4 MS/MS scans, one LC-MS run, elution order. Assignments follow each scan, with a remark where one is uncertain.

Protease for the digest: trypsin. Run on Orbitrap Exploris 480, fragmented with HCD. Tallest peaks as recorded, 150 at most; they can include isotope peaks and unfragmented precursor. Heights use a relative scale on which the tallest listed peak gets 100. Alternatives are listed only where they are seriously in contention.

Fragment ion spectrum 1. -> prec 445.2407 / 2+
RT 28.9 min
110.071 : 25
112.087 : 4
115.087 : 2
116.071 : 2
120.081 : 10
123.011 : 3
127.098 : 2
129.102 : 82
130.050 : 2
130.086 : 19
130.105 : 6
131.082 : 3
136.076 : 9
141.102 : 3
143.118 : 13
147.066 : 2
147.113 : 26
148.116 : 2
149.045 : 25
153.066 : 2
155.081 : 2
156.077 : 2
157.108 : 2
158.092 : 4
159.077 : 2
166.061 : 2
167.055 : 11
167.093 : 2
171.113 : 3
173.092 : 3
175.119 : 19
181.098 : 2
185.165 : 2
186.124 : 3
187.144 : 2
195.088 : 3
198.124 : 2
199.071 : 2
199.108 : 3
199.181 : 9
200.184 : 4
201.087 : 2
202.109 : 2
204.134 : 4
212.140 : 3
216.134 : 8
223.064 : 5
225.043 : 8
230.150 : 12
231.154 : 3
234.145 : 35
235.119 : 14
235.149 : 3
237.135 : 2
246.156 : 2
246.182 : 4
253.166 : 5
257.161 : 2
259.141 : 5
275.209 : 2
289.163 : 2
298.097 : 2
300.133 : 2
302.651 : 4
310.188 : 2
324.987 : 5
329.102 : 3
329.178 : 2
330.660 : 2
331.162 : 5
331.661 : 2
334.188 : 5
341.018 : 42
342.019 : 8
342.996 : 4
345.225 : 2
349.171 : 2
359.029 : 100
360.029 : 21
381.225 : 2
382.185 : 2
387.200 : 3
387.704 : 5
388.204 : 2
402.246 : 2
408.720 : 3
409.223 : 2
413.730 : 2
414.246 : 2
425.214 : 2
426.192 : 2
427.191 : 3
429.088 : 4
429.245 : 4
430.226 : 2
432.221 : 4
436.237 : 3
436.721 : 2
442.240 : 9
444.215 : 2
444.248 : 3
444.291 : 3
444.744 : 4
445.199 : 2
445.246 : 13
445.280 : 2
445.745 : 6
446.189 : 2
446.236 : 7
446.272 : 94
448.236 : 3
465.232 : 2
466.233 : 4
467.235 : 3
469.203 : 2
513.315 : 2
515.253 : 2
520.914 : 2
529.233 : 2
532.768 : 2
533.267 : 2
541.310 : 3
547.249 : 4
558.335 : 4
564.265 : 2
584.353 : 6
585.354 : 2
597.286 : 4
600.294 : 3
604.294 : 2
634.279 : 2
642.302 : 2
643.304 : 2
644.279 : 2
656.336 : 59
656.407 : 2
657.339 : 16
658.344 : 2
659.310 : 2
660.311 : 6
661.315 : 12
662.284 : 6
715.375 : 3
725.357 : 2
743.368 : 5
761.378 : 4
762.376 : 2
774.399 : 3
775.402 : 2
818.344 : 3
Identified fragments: no ion series assigned
Potential peptides: no confident match

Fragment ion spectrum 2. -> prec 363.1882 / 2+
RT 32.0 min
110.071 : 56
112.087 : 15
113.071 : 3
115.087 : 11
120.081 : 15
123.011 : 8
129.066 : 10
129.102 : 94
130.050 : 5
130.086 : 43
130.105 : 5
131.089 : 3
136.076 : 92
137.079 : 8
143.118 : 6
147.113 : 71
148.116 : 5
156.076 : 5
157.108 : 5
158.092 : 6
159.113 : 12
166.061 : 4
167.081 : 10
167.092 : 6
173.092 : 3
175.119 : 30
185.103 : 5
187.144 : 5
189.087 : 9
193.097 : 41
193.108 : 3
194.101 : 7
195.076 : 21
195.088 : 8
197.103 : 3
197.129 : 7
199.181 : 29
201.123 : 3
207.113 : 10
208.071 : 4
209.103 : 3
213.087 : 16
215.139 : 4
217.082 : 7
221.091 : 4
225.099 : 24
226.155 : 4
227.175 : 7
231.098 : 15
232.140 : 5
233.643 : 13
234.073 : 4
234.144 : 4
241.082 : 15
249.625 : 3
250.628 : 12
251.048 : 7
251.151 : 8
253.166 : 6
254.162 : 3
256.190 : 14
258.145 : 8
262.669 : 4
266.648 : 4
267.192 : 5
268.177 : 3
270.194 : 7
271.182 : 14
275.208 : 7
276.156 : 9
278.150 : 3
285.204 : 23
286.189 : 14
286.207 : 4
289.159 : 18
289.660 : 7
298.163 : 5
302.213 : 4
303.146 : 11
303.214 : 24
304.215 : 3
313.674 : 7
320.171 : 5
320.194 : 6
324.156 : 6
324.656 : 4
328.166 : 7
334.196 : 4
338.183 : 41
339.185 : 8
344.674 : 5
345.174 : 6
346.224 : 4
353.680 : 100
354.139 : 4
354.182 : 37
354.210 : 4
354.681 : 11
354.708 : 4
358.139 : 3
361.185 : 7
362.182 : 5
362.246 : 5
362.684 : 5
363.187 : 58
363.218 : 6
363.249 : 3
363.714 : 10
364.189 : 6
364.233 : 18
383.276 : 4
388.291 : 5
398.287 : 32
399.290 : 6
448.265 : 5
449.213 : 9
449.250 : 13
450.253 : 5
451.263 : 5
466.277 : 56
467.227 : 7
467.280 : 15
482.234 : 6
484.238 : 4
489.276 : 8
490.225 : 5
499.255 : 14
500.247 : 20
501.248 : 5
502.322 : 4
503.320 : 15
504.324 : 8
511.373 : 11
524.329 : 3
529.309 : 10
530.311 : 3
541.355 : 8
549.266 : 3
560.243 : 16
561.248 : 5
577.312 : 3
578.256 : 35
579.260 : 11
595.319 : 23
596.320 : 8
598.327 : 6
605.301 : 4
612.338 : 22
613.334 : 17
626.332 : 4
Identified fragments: no ion series assigned
Potential peptides: no reliable match

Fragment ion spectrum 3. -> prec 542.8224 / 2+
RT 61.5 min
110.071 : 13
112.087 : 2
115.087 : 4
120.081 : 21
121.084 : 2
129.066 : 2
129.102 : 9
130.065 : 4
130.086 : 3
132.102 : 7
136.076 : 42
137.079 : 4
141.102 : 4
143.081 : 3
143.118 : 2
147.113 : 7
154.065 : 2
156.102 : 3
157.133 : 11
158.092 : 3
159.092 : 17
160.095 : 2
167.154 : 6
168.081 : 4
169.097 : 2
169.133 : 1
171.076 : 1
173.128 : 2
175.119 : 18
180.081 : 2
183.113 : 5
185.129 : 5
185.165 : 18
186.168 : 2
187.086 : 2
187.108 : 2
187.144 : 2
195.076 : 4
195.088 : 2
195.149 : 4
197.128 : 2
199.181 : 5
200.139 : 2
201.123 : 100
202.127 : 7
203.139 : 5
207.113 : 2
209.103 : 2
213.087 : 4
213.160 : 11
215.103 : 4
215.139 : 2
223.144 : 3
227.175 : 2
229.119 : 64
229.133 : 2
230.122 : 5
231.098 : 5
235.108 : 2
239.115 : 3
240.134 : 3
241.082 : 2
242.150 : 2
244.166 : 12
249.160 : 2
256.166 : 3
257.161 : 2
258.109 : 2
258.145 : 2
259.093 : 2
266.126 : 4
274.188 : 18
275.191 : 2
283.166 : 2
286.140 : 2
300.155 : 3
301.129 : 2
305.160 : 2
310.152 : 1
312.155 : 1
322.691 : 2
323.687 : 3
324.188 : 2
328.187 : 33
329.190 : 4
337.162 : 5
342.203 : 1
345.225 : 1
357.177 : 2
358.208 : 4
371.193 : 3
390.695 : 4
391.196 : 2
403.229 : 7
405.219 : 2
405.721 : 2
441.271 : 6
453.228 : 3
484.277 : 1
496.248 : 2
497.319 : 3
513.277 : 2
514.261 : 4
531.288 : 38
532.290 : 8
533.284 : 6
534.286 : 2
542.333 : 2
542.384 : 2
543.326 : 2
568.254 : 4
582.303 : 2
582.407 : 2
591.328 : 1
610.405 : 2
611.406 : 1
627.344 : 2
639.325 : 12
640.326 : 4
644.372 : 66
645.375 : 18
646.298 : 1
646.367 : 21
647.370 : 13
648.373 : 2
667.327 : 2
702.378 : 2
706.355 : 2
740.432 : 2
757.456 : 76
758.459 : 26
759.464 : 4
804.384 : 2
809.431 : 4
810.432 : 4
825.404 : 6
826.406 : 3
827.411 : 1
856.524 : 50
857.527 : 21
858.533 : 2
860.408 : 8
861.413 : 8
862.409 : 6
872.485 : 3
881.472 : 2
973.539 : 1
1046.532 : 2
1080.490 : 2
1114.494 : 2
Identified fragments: 115.087 internal AA-CO, 129.066 internal GA, 129.102 y1-H2O, 130.086 y1-NH3, 143.081 internal AA, 147.113 y1, 185.165 internal VI-CO, 186.168 internal VI-CO isotope, 199.181 internal IL-CO, 200.139 y2-H2O, 201.123 a2, 202.127 a2 isotope, 213.160 internal VI, 227.175 internal IL, 229.119 b2, 230.122 b2 isotope, 242.150 internal LGA, 322.691 y8++, 328.187 b3, 329.190 b3 isotope, 403.229 y5, 441.271 b4, 514.261 y7-NH3, 531.288 y7, 532.290 y7 isotope, 627.344 y8-NH3, 644.372 y8, 645.375 y8 isotope, 740.432 y9-NH3, 757.456 y9, 758.459 y9 isotope, 759.464 y9 2nd isotope, 856.524 y10, 857.527 y10 isotope, 858.533 y10 2nd isotope
Potential peptides:
1. EVVILGAGGAAK - 85%
2. something unlisted - 15%
Explained intensity: 56%
Bond coverage: 6 of 11
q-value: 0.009
Source protein: Shikimate dehydrogenase (NADP(+)) (aroE, A0A857DGC5)
Species: Dehalobacter restrictus

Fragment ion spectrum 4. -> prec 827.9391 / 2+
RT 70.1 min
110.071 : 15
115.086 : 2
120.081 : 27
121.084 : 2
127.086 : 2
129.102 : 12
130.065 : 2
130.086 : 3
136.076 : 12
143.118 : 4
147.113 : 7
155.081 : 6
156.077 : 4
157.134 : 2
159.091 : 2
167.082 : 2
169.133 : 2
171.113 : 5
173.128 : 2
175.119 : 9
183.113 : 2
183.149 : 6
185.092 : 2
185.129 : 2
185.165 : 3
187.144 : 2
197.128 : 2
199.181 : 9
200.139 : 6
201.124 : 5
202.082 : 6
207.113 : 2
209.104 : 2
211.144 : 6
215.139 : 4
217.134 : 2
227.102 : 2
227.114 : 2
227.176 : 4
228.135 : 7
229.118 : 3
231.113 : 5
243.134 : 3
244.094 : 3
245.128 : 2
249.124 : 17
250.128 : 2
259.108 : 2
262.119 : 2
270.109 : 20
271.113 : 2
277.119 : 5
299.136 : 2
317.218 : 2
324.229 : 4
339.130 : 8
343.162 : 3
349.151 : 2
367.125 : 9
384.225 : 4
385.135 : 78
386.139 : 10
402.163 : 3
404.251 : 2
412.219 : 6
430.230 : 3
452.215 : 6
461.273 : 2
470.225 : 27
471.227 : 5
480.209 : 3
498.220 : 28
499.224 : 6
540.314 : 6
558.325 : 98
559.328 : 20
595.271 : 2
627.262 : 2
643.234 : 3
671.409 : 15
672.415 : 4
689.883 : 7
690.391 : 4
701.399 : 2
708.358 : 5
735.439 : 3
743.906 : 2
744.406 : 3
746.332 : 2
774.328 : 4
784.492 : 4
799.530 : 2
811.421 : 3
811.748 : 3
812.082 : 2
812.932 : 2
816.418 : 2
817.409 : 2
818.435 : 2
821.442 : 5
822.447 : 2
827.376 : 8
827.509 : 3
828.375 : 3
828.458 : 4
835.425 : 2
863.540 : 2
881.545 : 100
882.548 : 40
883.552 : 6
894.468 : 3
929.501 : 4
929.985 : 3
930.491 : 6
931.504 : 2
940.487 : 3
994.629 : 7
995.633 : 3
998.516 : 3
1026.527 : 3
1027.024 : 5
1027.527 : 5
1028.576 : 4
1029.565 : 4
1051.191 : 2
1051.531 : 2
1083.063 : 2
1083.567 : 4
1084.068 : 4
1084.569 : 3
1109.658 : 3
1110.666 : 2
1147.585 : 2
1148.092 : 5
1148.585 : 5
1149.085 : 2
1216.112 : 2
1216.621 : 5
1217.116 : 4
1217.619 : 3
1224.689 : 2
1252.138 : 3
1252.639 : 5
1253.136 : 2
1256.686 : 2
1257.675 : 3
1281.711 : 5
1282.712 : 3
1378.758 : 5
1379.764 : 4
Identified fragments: no ion series assigned
Potential peptides: no reliable match